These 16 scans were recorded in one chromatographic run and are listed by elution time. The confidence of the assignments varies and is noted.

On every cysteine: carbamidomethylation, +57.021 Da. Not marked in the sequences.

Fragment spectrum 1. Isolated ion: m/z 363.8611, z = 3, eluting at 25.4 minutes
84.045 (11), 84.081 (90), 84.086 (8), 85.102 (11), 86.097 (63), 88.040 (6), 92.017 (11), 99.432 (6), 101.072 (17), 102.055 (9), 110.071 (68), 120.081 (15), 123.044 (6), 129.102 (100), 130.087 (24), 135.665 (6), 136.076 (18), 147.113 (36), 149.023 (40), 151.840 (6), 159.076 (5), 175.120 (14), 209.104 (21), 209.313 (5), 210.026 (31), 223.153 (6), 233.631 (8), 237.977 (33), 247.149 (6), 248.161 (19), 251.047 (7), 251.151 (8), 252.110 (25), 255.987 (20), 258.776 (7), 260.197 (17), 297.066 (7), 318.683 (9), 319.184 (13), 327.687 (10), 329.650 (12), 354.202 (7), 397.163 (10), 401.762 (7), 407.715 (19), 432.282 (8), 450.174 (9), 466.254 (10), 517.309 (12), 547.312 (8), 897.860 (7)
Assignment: HNYKDALTK
Assignment confidence: strong, 90%
Stretches of unproven order: H1-N2, Y3-K4, A6-L7
Peak identities:
84.045 11 unknown
84.081 90 K-NH3 immonium
84.086 8 unknown
85.102 11 unknown
86.097 63 L/I immonium
88.040 6 D immonium
92.017 11 unknown
99.432 6 unknown
101.072 17 unknown
102.055 9 unknown
110.071 68 H immonium
120.081 15 unknown
123.044 6 unknown
129.102 100 y1-H2O
130.087 24 y1-NH3
135.665 6 unknown
136.076 18 Y immonium
147.113 36 y1
149.023 40 unknown
151.840 6 unknown
159.076 5 unknown
175.120 14 unknown
209.104 21 unknown
209.313 5 unknown
210.026 31 unknown
223.153 6 unknown
233.631 8 unknown
237.977 33 unknown
247.149 6 unknown
248.161 19 y2
251.047 7 unknown
251.151 8 unknown
252.110 25 b2
255.987 20 unknown
258.776 7 unknown
260.197 17 unknown
297.066 7 unknown
318.683 9 unknown
319.184 13 unknown
327.687 10 unknown
329.650 12 b5^2+
354.202 7 unknown
397.163 10 b3-H2O
401.762 7 unknown
407.715 19 unknown
432.282 8 y4
450.174 9 unknown
466.254 10 unknown
517.309 12 unknown
547.312 8 y5
897.860 7 unknown

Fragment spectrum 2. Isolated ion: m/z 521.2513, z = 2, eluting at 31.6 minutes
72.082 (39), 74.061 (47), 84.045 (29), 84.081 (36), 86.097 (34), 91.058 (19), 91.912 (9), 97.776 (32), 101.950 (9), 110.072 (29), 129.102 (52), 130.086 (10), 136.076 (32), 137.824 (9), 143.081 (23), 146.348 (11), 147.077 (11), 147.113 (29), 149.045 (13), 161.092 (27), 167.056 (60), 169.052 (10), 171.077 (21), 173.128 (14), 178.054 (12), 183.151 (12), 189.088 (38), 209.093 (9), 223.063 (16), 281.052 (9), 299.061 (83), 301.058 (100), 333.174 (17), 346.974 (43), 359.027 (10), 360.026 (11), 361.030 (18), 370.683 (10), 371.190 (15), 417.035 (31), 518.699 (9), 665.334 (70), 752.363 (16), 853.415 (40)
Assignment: no confident match

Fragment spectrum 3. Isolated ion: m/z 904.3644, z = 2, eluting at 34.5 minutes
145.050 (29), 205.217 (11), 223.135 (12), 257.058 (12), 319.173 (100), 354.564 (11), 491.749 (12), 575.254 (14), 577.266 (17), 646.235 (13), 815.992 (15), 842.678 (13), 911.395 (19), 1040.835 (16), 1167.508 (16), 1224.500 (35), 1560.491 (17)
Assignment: no reliable match

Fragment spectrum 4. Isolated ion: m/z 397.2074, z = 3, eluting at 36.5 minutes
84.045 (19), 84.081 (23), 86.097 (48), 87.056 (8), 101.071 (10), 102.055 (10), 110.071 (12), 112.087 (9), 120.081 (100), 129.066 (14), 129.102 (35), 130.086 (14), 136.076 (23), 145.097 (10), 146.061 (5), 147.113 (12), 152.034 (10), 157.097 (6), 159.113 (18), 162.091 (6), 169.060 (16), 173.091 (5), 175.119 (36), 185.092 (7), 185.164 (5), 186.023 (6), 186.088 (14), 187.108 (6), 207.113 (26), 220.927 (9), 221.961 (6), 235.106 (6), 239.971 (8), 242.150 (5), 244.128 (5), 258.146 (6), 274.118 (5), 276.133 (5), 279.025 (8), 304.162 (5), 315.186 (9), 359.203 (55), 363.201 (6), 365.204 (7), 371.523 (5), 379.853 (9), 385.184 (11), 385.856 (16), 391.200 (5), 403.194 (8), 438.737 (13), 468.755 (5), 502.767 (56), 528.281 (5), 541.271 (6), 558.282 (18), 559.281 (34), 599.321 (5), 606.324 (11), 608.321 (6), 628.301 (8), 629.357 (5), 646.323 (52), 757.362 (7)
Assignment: GQGAFVRDPSR
Assignment confidence: strong, 85%
Stretches of unproven order: G1-Q2, G3-A4, V6-D8, P9-S10
Peak identities:
84.045 19 Q-NH3 immonium
84.081 23 unknown
86.097 48 unknown
87.056 8 unknown
101.071 10 Q immonium
102.055 10 unknown
110.071 12 unknown
112.087 9 R-NH3 immonium
120.081 100 F immonium
129.066 14 unknown
129.102 35 unknown
130.086 14 unknown
136.076 23 unknown
145.097 10 unknown
146.061 5 unknown
147.113 12 unknown
152.034 10 unknown
157.097 6 unknown
159.113 18 unknown
162.091 6 unknown
169.060 16 b2-NH3
173.091 5 unknown
175.119 36 y1
185.092 7 unknown
185.164 5 unknown
186.023 6 unknown
186.088 14 b2
187.108 6 unknown
207.113 26 unknown
220.927 9 unknown
221.961 6 unknown
235.106 6 unknown
239.971 8 unknown
242.150 5 unknown
244.128 5 unknown
258.146 6 unknown
274.118 5 unknown
276.133 5 internal-GAF
279.025 8 unknown
304.162 5 unknown
315.186 9 unknown
359.203 55 y3
363.201 6 unknown
365.204 7 y6^2+
371.523 5 unknown
379.853 9 unknown
385.184 11 unknown
385.856 16 unknown
391.200 5 prec-H2O^3+
403.194 8 unknown
438.737 13 y7^2+
468.755 5 unknown
502.767 56 y9^2+
528.281 5 unknown
541.271 6 unknown
558.282 18 y10-NH3^2+
559.281 34 unknown
599.321 5 unknown
606.324 11 unknown
608.321 6 unknown
628.301 8 unknown
629.357 5 unknown
646.323 52 unknown
757.362 7 unknown

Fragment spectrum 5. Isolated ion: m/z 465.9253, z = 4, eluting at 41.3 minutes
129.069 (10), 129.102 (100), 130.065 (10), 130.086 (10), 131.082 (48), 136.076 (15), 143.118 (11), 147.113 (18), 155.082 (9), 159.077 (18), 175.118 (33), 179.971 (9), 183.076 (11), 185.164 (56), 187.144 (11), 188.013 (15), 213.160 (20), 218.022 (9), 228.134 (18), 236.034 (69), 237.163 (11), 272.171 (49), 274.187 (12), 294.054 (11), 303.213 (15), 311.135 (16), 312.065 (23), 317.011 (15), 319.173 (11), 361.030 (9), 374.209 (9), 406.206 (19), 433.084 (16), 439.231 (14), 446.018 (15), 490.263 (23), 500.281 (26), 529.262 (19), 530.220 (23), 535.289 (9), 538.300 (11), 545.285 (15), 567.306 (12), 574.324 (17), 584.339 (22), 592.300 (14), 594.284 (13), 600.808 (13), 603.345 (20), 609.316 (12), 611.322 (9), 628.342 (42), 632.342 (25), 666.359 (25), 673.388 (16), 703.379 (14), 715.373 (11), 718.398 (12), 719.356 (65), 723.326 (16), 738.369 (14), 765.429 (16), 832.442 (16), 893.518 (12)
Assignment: no reliable match

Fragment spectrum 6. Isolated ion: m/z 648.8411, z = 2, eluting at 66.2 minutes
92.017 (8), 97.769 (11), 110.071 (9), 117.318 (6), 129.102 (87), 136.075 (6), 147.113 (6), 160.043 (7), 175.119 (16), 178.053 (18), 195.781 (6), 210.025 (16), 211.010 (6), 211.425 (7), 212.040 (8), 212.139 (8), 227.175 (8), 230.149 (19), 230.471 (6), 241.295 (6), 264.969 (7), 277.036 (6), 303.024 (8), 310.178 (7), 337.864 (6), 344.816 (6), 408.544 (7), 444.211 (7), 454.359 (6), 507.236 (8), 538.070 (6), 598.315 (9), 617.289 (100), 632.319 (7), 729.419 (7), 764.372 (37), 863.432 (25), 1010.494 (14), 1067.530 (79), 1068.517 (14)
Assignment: TKGFVSAVSNMR
Assignment confidence: very strong, 99%
Stretches of unproven order: G3-F4, S6-V8, S9-M11
Peak identities:
92.017 8 unknown
97.769 11 unknown
110.071 9 unknown
117.318 6 unknown
129.102 87 unknown
136.075 6 unknown
147.113 6 unknown
160.043 7 unknown
175.119 16 y1
178.053 18 unknown
195.781 6 unknown
210.025 16 unknown
211.010 6 unknown
211.425 7 unknown
212.040 8 unknown
212.139 8 b2-H2O
227.175 8 unknown
230.149 19 b2
230.471 6 unknown
241.295 6 unknown
264.969 7 unknown
277.036 6 unknown
303.024 8 unknown
310.178 7 unknown
337.864 6 unknown
344.816 6 unknown
408.544 7 unknown
444.211 7 unknown
454.359 6 unknown
507.236 8 y4
538.070 6 unknown
598.315 9 y11^2+
617.289 100 unknown
632.319 7 unknown
729.419 7 unknown
764.372 37 y7
863.432 25 y8
1010.494 14 unknown
1067.530 79 y10
1068.517 14 unknown

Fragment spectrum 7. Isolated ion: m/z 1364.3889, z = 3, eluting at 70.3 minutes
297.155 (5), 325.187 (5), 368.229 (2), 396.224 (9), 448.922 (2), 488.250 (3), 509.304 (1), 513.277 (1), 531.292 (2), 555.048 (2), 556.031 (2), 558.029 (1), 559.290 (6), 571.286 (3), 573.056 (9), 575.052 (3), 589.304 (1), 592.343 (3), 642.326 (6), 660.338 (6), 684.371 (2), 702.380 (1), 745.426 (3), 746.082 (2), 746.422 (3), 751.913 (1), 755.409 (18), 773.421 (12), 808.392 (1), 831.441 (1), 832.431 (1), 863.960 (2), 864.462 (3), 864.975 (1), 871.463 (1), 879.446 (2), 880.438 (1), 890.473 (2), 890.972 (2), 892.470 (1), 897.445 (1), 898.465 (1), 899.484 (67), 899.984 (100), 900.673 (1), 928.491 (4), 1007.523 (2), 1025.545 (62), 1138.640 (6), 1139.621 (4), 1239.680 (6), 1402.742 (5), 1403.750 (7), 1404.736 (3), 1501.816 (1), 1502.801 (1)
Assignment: unassigned

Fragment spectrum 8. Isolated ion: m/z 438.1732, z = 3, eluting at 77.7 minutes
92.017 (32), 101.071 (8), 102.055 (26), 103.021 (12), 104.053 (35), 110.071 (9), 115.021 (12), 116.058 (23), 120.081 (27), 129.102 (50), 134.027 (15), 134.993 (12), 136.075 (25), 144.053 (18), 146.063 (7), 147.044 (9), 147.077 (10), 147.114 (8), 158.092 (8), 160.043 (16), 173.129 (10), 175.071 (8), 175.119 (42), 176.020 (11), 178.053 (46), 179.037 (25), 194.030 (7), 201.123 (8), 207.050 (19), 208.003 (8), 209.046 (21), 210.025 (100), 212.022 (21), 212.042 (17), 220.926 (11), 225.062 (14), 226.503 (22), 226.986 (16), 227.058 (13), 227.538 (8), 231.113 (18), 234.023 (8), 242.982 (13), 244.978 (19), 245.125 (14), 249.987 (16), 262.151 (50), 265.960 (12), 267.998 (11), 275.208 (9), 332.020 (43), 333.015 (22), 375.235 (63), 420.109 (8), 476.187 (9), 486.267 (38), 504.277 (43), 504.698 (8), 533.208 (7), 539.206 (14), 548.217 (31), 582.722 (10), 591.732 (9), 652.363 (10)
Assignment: no reliable match

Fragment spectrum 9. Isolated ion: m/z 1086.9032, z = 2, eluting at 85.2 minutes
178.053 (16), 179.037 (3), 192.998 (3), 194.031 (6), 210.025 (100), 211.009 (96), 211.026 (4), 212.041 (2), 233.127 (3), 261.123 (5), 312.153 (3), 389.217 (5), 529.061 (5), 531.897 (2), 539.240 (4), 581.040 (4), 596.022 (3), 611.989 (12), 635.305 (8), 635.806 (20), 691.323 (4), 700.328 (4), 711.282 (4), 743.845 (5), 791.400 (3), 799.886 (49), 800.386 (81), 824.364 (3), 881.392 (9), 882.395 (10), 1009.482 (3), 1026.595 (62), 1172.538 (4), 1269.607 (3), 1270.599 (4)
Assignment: unidentified

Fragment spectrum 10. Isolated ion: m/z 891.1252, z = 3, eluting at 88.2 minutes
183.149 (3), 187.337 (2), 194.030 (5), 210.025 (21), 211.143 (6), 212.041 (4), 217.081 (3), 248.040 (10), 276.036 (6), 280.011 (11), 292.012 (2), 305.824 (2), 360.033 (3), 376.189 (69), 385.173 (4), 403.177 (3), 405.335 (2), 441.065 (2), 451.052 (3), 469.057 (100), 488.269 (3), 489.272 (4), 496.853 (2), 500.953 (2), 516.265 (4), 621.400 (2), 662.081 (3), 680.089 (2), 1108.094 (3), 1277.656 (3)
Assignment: no reliable match

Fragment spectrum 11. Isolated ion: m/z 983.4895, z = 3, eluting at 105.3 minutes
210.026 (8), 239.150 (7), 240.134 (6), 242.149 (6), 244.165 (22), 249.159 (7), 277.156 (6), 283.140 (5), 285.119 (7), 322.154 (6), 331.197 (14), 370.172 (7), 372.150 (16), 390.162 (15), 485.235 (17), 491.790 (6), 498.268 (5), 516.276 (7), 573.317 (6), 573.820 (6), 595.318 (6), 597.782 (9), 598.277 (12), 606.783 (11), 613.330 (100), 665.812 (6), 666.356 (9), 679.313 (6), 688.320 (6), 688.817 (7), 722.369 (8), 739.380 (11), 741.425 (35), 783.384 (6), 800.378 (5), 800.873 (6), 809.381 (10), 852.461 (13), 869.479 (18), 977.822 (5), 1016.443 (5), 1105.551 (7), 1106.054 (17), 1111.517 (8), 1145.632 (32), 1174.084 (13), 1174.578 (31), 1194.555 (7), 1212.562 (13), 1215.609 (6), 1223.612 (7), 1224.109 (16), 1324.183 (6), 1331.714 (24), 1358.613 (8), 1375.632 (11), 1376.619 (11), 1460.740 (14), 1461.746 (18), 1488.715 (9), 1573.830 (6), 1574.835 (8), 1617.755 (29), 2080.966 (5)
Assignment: unassigned

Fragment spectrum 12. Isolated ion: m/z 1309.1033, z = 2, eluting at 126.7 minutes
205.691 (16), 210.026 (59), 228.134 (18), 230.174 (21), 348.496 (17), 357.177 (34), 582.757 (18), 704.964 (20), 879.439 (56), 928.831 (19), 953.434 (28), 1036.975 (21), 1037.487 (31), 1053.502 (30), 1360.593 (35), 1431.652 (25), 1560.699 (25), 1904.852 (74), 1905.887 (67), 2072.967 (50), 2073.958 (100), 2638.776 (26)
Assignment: QVESTPAPFTQACFSSPSQCFLK
Assignment confidence: strong, 90%
Stretches of unproven order: Q1-V2, S4-T5, P6-A7, P8-Q11, C13-F14, P17-K23
Peak identities:
205.691 16 unknown
210.026 59 unknown
228.134 18 b2
230.174 21 unknown
348.496 17 unknown
357.177 34 b3
582.757 18 unknown
704.964 20 unknown
879.439 56 y7
928.831 19 unknown
953.434 28 unknown
1036.975 21 y18^2+
1037.487 31 unknown
1053.502 30 y9
1360.593 35 y11
1431.652 25 y12
1560.699 25 unknown
1904.852 74 y16
1905.887 67 unknown
2072.967 50 y18
2073.958 100 y18 iso1
2638.776 26 unknown

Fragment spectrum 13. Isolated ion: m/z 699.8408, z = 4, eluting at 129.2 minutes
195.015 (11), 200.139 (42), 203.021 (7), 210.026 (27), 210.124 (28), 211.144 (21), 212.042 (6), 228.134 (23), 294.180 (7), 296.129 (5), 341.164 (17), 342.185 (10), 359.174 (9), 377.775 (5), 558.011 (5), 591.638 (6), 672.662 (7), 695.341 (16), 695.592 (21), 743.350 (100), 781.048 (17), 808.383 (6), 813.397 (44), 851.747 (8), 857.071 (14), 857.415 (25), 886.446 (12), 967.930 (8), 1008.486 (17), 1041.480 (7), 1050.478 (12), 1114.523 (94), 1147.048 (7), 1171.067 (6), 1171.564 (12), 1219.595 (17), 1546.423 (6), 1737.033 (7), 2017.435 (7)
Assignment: QVMPLPDEDVFRFERENAGNASFK
Assignment confidence: strong, 90%
Stretches of unproven order: Q1-V2, P6-D7, E8-D9, V10-E16, N17-S22, F23-K24
Peak identities:
195.015 11 unknown
200.139 42 a2
203.021 7 unknown
210.026 27 unknown
210.124 28 b2-H2O
211.144 21 internal-PL
212.042 6 unknown
228.134 23 b2
294.180 7 y2
296.129 5 unknown
341.164 17 b3-H2O
342.185 10 internal-MPL
359.174 9 b3
377.775 5 unknown
558.011 5 unknown
591.638 6 unknown
672.662 7 y17^3+
695.341 16 prec-H2O^4+
695.592 21 prec-NH3^4+
743.350 100 y19^3+
781.048 17 y20^3+
808.383 6 y8
813.397 44 y21^3+
851.747 8 unknown
857.071 14 y22^3+
857.415 25 unknown
886.446 12 y15^2+
967.930 8 unknown
1008.486 17 y17^2+
1041.480 7 unknown
1050.478 12 unknown
1114.523 94 y19^2+
1147.048 7 unknown
1171.067 6 y20^2+
1171.564 12 y20^2+ iso1
1219.595 17 y21^2+
1546.423 6 unknown
1737.033 7 unknown
2017.435 7 unknown

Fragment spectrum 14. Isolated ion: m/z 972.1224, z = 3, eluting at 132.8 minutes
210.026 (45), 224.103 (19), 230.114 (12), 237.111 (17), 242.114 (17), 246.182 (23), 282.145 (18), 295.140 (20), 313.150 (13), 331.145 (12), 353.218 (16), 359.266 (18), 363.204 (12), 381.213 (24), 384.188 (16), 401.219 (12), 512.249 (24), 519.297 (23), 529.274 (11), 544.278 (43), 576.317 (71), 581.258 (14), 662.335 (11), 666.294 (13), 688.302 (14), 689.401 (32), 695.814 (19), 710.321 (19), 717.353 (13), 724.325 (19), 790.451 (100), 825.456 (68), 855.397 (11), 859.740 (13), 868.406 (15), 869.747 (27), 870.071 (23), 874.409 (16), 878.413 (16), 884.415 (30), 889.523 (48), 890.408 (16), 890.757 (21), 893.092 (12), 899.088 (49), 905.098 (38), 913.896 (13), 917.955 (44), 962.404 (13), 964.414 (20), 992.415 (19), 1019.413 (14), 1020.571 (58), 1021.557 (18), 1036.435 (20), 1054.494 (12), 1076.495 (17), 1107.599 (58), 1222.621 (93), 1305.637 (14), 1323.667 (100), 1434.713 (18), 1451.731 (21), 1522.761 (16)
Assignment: no peptide assigned

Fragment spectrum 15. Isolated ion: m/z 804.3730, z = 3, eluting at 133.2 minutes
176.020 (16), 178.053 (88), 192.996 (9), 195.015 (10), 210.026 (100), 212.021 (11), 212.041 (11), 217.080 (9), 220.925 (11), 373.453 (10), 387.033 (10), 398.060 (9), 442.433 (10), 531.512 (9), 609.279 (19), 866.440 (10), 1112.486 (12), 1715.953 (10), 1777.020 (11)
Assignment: unknown

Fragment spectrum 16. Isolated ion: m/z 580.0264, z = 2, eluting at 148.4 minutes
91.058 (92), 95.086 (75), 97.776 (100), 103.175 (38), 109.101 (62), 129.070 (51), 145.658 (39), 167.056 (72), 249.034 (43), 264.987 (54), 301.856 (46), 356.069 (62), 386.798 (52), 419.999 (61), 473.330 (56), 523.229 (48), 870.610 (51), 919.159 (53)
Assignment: no confident match

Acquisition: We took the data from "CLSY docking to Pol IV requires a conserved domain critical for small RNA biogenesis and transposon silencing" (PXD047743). Organism of origin: Arabidopsis thaliana. Immunoprecipitation and mass spectrometry of Pol IV complexes from Arabidopsis flowers. NRPD1-3xFLAG variants (wild type, CYC to AAA, YPMF to AAAA) were expressed in nrpd1-3 mutants to test association with CLSY proteins. Non-transgenic wild type controls were used for CLSY IPs. Sample conditions: material: flowers, immunoprecipitated. The digest was prepared with trypsin. Source instrument: Q Exactive.